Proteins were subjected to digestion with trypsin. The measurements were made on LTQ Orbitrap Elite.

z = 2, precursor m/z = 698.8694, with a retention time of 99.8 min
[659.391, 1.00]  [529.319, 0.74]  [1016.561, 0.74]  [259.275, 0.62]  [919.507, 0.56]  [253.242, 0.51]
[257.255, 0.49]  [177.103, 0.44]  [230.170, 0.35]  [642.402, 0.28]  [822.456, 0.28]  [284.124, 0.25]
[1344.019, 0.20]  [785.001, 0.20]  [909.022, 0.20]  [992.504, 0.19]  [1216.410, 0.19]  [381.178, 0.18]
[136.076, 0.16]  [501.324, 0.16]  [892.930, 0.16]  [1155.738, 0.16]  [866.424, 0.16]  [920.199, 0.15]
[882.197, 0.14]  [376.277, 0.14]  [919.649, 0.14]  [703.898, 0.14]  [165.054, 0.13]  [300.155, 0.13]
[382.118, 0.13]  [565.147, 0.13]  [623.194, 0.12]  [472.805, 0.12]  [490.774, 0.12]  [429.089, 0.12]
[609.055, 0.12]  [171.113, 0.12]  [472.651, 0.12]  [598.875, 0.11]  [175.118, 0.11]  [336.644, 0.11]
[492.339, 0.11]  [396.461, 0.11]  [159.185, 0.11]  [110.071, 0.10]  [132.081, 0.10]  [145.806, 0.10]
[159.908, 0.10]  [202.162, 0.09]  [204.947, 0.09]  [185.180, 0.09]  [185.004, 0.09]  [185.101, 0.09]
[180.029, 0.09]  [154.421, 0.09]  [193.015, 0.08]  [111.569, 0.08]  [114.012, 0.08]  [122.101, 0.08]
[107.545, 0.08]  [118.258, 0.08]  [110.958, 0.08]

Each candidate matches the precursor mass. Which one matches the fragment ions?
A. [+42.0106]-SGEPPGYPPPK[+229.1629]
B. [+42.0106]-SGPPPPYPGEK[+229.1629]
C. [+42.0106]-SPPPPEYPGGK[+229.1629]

Answer: B
Matched b and y ions per candidate: 1 for A, 7 for B and 1 for C.

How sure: 0.99
Ion assignments:
m/z 136.076: imm Y
m/z 230.170: tag ion
m/z 284.124: b_3
m/z 376.277: y_1
m/z 381.178: b_4
m/z 659.391: y_4
m/z 822.456: y_5
m/z 919.507: y_6
m/z 1016.561: y_7